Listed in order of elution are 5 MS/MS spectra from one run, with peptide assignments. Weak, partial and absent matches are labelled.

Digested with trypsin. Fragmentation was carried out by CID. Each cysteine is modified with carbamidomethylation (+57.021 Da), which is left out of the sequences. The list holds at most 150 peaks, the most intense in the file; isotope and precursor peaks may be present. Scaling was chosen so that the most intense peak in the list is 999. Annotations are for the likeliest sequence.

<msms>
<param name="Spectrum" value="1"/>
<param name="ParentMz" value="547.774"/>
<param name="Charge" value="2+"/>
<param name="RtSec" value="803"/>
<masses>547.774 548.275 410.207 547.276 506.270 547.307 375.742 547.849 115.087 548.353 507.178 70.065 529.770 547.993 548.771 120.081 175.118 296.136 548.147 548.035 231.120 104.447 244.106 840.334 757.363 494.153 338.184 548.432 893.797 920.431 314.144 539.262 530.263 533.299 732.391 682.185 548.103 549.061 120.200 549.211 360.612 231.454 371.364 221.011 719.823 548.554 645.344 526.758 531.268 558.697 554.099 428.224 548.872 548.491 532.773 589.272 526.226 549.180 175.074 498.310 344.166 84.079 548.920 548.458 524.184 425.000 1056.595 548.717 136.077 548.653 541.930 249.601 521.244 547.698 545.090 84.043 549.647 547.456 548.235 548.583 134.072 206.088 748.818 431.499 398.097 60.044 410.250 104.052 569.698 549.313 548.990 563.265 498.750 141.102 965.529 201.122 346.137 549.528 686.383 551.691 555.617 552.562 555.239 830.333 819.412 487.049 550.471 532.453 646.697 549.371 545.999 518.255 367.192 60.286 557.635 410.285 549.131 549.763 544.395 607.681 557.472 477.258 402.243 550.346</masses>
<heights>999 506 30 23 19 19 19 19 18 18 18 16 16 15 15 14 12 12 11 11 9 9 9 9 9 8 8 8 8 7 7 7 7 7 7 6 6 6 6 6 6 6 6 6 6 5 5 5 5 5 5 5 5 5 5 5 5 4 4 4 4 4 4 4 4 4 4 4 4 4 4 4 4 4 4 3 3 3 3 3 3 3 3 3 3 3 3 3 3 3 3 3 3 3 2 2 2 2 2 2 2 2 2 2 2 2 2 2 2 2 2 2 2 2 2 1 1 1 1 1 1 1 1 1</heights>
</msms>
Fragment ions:
175.118: y1
338.184: y2
506.270: y4
346.137: b3
589.272: b5
757.363: b7
920.431: b8
645.344: y5-NH3
732.391: y6-NH3
819.412: y7-NH3
410.207: y7-NH3^2
84.043: a1
539.262: parent-NH3^2
547.774: parent^2
428.224: int SSRP
60.044: Imm-S
70.065: Imm-P
120.081: Imm-F
136.077: Imm-Y
Candidate: (-17.03)-QFSSRPAYR
Estimated probability: 90%
Close rivals: n/a
Modifications: cyclisation to pyroglutamate on the N-terminus

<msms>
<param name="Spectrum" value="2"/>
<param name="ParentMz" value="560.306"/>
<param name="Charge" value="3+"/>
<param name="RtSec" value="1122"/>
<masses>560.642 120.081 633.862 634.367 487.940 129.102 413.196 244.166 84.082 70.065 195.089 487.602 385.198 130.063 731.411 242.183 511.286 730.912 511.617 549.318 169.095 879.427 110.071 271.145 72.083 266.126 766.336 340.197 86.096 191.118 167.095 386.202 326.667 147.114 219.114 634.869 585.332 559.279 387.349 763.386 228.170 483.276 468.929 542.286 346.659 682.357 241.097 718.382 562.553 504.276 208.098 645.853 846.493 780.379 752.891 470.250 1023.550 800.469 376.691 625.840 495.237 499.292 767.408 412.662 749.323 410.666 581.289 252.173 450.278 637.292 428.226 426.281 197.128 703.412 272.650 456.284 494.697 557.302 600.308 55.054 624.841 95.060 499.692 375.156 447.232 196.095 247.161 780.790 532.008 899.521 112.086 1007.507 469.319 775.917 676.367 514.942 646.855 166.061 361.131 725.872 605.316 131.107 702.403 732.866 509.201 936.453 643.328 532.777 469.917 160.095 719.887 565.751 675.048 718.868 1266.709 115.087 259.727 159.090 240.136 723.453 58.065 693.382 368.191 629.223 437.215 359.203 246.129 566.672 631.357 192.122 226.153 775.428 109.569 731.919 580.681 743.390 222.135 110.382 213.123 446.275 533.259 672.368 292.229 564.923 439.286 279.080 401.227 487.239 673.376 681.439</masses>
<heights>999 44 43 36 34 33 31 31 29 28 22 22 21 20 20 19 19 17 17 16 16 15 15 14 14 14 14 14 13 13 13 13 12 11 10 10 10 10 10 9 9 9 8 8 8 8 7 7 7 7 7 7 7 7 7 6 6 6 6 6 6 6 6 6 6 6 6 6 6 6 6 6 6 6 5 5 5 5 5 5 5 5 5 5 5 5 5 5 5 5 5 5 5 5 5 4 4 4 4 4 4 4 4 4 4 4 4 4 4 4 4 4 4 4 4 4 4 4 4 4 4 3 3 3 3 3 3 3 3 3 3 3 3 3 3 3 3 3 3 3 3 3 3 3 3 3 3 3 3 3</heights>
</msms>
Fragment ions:
147.114: y1
244.166: y2
672.368: y5
800.469: y6
899.521: y7
450.278: y7^2
585.332: y10^2
1266.709: y11
633.862: y11^2
702.403: y12^2
730.912: y13^2
511.286: y14^3
219.114: b2
413.196: b4
581.289: b6
326.667: b7^2
780.379: b8
504.276: b10^2
718.382: b13^2
129.102: y1-H2O
271.145: y4-H2O^2
693.382: y12-H2O^2
191.118: a2
385.198: a4
240.136: int PAA
266.126: int AGH
368.191: int PAAQ
469.319: int QVKL
70.065: Imm-P
72.083: Imm-V
84.082: Imm-K-NH3
86.096: Imm-L/I
110.071: Imm-H
120.081: Imm-F
159.090: Imm-W
192.122: a2 iso1
511.617: y14^3 iso1
634.367: y11^2 iso1
634.869: y11^2 iso2
731.411: y13^2 iso1
731.919: y13^2 iso2
Candidate: FAGHPAAQVKLEWPK
Estimated probability: 99%
Close rivals: n/a
Modifications: none

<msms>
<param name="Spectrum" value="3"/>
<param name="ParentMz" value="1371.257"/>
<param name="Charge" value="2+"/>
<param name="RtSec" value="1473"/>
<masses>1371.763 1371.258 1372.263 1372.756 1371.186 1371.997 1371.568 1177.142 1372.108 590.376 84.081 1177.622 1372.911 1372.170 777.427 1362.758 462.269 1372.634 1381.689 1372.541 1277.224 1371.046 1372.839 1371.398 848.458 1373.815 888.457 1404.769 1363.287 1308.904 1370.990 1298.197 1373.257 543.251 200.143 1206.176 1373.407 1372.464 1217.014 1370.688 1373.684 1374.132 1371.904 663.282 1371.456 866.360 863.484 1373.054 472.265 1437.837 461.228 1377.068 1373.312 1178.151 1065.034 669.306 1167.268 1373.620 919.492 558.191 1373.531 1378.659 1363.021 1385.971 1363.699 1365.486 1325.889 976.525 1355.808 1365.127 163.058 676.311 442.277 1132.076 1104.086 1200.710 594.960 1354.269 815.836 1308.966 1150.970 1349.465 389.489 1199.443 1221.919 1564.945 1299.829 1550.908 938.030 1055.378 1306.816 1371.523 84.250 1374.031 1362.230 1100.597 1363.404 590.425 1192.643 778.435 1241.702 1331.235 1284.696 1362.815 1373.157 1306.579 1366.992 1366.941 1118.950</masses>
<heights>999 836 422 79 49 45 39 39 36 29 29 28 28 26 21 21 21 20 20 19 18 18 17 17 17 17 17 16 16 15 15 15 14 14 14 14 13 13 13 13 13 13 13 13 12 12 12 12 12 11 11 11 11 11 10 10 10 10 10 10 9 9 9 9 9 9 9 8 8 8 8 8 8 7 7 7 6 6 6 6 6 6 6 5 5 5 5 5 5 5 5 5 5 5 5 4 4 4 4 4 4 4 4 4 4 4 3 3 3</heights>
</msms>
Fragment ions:
462.269: y4
1177.142: y23^2
777.427: b7
848.458: b8
976.525: b10
1298.197: b25^2
888.457: b9-NH3
863.484: b17-NH3^2
1362.230: parent-H2O^2
1362.758: parent-NH3^2
1371.258: parent^2
84.081: Imm-K-NH3
778.435: b7 iso1
Candidate: KFLPGYAAGASELPLKVHETAVMALK
Estimated probability: 60%
Close rivals: n/a

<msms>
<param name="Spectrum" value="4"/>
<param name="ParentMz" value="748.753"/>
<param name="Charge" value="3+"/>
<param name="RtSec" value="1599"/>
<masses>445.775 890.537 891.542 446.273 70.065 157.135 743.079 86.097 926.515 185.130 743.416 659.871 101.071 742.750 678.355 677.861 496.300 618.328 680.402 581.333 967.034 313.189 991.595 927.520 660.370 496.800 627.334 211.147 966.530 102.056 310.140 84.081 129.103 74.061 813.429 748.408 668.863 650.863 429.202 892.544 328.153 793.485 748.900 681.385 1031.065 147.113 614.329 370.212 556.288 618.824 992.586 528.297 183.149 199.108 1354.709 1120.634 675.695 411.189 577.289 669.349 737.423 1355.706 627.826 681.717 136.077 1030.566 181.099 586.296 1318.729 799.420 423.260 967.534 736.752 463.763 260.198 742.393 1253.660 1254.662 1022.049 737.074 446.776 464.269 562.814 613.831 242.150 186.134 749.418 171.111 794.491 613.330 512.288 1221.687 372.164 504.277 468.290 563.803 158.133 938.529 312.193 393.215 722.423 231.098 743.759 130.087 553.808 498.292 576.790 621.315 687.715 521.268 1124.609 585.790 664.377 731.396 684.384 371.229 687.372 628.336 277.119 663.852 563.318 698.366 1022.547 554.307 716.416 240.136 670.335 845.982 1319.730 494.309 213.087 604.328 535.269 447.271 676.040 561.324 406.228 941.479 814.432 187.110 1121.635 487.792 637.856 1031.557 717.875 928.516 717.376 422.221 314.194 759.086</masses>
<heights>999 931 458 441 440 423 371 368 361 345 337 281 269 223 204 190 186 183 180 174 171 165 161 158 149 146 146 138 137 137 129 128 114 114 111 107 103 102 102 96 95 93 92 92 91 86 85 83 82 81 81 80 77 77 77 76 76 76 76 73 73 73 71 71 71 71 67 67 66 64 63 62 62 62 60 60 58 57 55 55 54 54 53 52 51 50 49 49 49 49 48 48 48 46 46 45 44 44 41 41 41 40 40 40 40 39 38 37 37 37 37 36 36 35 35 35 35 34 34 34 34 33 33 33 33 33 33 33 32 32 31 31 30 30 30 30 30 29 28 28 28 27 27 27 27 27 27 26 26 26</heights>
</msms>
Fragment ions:
147.113: y1
74.061: y1^2
260.198: y2
423.260: y3
494.309: y4
581.333: y5
680.402: y6
793.485: y7
890.537: y8
445.775: y8^2
991.595: y9
496.300: y9^2
1120.634: y10
1221.687: y11
1318.729: y12
659.871: y12^2
716.416: y13^2
966.530: y17^2
1030.566: y18^2
185.130: b2
313.189: b3
370.212: b4
556.288: b5
684.384: b6
813.429: b7
926.515: b8
463.763: b8^2
512.288: b9^2
1124.609: b10
562.814: b10^2
1253.660: b11
627.334: b11^2
1354.709: b12
677.861: b12^2
129.103: y1-H2O
130.087: y1-NH3
487.792: y9-NH3^2
650.863: y12-H2O^2
1022.049: y18-NH3^2
553.808: b10-H2O^2
618.328: b11-H2O^2
668.863: b12-H2O^2
669.349: b12-NH3^2
717.376: b13-H2O^2
717.875: b13-NH3^2
157.135: a2
528.297: a5
742.750: parent-H2O^3
743.079: parent-NH3^3
181.099: int PT-H2O
183.149: int LP-CO
187.110: int VS
199.108: int PT
211.147: int LP
213.087: int TE-H2O
231.098: int TE
242.150: int LQ
310.140: int PTE-H2O
312.193: int LPT
328.153: int PTE
371.229: int KEL
429.202: int PTET
70.065: Imm-P
84.081: Imm-K-NH3
86.097: Imm-L/I
101.071: Imm-Q
102.056: Imm-E
136.077: Imm-Y
186.134: b2 iso1
314.194: b3 iso1
446.273: y8^2 iso1
446.776: y8^2 iso2
464.269: b8^2 iso1
496.800: y9^2 iso1
554.307: b10-H2O^2 iso1
563.318: b10^2 iso1
618.824: b11-H2O^2 iso1
660.370: y12^2 iso1
743.416: parent-NH3^3 iso1
794.491: y7 iso1
814.432: b7 iso1
891.542: y8 iso1
892.544: y8 iso2
927.520: b8 iso1
928.516: b8 iso2
967.034: y17^2 iso1
967.534: y17^2 iso2
1022.547: y18-NH3^2 iso1
1031.065: y18^2 iso1
1121.635: y10 iso1
1254.662: b11 iso1
1319.730: y12 iso1
1355.706: b12 iso1
Candidate: ALQGWKELPTETPLVSAYLK
Estimated probability: 99%
Close rivals: n/a
Modifications: none

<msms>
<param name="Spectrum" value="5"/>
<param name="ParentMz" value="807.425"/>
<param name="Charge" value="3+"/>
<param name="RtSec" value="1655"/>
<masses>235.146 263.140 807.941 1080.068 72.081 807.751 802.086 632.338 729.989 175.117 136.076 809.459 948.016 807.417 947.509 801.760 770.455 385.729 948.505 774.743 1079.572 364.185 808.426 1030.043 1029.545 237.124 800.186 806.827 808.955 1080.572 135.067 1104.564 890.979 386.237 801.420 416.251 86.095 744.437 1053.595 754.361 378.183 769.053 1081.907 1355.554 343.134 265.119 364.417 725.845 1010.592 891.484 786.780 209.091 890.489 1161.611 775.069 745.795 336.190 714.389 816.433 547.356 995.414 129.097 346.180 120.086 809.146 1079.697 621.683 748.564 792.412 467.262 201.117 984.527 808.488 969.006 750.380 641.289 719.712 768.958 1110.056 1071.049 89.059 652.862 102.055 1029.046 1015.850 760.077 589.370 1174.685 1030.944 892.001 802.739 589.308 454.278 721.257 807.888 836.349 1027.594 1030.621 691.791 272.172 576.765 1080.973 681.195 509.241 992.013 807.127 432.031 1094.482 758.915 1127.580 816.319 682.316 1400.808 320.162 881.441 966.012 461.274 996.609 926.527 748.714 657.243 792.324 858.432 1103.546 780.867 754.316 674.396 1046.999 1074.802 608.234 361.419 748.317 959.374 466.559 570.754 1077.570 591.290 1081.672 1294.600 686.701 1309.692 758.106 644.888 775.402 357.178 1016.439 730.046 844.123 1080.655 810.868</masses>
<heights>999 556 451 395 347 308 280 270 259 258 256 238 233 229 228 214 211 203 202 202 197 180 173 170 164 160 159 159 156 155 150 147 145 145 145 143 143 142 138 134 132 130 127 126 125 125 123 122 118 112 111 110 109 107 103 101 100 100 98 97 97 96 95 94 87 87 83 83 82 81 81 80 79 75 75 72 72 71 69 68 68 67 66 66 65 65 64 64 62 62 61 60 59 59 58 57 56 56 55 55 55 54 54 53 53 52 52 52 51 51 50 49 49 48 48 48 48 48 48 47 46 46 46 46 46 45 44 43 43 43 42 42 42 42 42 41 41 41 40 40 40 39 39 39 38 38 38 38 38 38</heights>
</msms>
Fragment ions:
175.117: y1
770.455: y7
385.729: y7^2
1027.594: y10
1174.685: y11
1400.808: y13
744.437: y14^2
890.489: y16^2
947.509: y17^2
1029.046: y18^2
1079.572: y19^2
263.140: b2
364.185: b3
641.289: b5
1071.049: y19-NH3^2
346.180: b3-H2O
509.241: b4-H2O
235.146: a2
336.190: a3
801.420: parent-H2O^3
461.274: int SILF
72.081: Imm-V
86.095: Imm-L/I
102.055: Imm-E
136.076: Imm-Y
801.760: parent-H2O^3 iso1
948.016: y17^2 iso1
1080.068: y19^2 iso1
1080.572: y19^2 iso2
Candidate: VYTYNYESILFSGIPEKGLAR
Estimated probability: 90%
Close rivals: n/a
Modifications: none